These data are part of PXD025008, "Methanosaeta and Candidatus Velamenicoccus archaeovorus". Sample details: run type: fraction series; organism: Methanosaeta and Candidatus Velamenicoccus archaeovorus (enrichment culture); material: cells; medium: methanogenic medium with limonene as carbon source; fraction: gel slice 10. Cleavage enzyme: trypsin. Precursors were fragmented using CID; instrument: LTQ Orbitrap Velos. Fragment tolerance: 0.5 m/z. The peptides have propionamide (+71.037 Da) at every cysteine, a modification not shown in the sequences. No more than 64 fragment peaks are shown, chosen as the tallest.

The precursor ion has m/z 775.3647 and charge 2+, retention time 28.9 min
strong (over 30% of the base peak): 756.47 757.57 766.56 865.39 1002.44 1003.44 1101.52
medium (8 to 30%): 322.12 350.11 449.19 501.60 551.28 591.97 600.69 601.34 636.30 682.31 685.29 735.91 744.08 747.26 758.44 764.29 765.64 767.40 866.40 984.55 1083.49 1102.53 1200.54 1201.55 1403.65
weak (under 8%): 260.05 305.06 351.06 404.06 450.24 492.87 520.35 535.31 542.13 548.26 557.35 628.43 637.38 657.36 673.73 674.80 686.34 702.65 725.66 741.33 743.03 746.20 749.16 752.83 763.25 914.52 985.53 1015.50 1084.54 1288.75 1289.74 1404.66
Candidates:
1) WYVVHTQTGSEDK	99%
Modifications: none
Monoisotopic mass: 1548.7209 Da
Precursor error: -3.9 ppm
Share of listed intensity explained: 67%
Cleavages seen: 9 of 12
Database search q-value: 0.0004
Neutral mass: 1548.715 Da
Peak assignments: [(535.31, "y5"), (636.30, "y6"), (764.29, "y7"), (865.39, "y8"), (1002.44, "y9"), (501.60, "y9++"), (1101.52, "y10"), (551.28, "y10++"), (1200.54, "y11"), (600.69, "y11++"), (682.31, "y12++"), (350.11, "b2"), (449.19, "b3"), (548.26, "b4"), (685.29, "b5"), (914.52, "b7"), (1015.50, "b8"), (1403.65, "b12"), (747.26, "y7-NH3"), (1083.49, "y10-H2O"), (591.97, "y11-H2O++"), (322.12, "a2"), (520.35, "a4"), (657.36, "a5"), (766.56, "p-H2O++"), (351.06, "b2 13C"), (450.24, "b3 13C"), (637.38, "y6 13C"), (686.34, "b5 13C"), (866.40, "y8 13C"), (1003.44, "y9 13C"), (1102.53, "y10 13C"), (1201.55, "y11 13C"), (1404.66, "b12 13C")]